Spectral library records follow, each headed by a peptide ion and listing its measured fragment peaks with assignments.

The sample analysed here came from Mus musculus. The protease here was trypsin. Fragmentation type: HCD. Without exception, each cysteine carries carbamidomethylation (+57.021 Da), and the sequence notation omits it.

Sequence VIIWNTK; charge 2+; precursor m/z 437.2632
185.165 999 "a2+"
661.367 700 "y5+"
548.284 420 "y4+"
362.204 366 "y3+"
248.160 242 "y2+"
213.160 234 "b2+"
300.171 212 "internal IW"
202.108 155
774.451 138 "y6+"
147.113 134 "y1+"
123.117 121
272.176 104 "internal IW-CO"
102.092 102
382.184 102
175.119 101
414.215 98 "internal IWN"
129.103 98 "y1-H2O+"
284.683 97
345.178 90 "y3-NH3+"
699.396 87
141.103 86
506.807 83
159.092 81 "immonium W"
130.087 79 "y1-NH3+"
310.704 79
444.282 73
402.208 69
334.728 67
110.072 65
485.286 63
643.358 61 "y5-H2O+"
344.193 59 "y3-H2O+"
301.129 58 "internal WN"
499.260 56
230.151 56 "y2-H2O+"
216.123 54
515.263 54 "internal IWNT"
199.181 54
216.099 53 "internal NT"
573.325 53
520.805 52
284.186 51
531.256 50 "y4-NH3+"
585.376 48
102.056 32
184.134 31
564.325 31
235.108 30
115.087 29
197.129 29
592.324 28
399.210 28
143.094 27
187.087 27
284.104 26
474.283 26
285.135 26
644.347 26 "y5-NH3+"
284.517 26
602.339 26
585.323 26
900.458 25
245.150 25
104.053 25
Confidence: very high